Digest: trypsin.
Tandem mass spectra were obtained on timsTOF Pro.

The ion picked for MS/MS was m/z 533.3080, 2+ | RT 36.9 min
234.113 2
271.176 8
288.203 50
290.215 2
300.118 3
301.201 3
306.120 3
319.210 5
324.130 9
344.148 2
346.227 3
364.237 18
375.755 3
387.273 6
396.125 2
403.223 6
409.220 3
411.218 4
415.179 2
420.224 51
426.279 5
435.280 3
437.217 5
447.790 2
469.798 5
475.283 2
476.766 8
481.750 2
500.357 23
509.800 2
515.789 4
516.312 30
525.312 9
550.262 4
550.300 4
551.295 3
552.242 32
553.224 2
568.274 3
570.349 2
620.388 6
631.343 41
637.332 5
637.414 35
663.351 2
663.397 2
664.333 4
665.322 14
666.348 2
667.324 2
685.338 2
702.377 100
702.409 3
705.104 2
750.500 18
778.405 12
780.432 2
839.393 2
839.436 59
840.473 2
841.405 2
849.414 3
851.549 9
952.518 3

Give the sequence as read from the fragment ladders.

The precursor at m/z 533.3080, charge 2+, has a neutral mass of 1064.601 Da.

The y ladder begins at 19.018 (water plus a proton) and is read from the C-terminus:
y2 288.203: +269.185 = perhaps L/I + R (order unknown)
y3 403.223: +115.020 = D
y4 516.312: +113.089 = L/I
y5 631.343: +115.031 = D
y6 702.377: +71.034 = A
y7 839.436: +137.059 = H
y8 952.518: +113.082 = L/I
Between the last y ion and the whole peptide (MH+): 113.09 = L/I

b series from the N-terminal end, starting value H+ (1.007):
b? 364.237: +363.230 = an unassigned stretch
b? 435.280: +71.043 = A
b? 550.300: +115.020 = D
b? 778.405: +228.105 = perhaps D + L/I, or E + V, or M + P, or N + N (order unknown)
Last b ion to whole peptide (MH+, less water): 269.19 = perhaps L/I + R (order unknown)

Putting the steps together: LLHADLD(269.185 Da). This is not a full sequence. Any L could be I.

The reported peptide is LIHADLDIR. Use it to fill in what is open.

IR accounts for the 269.185 gap (calc. 269.185).
The whole peptide comes to 1064.598 Da, against 1064.601 measured.

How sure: very high
Fragment assignments: y2 = 288.203, y3 = 403.223, y4 = 516.312, y5 = 631.343, y6 = 702.377, y7 = 839.436, y7++ = 420.224, y8 = 952.518, y8++ = 476.766, b3 = 364.237, b4 = 435.280, b5 = 550.300, b7 = 778.405, y2-NH3 = 271.176, y6-NH3 = 685.338, y7-H2O++ = 411.218, b3-H2O = 346.227, int(HAD) = 324.130, int(ADLD) = 415.179, int(IHAD) = 437.217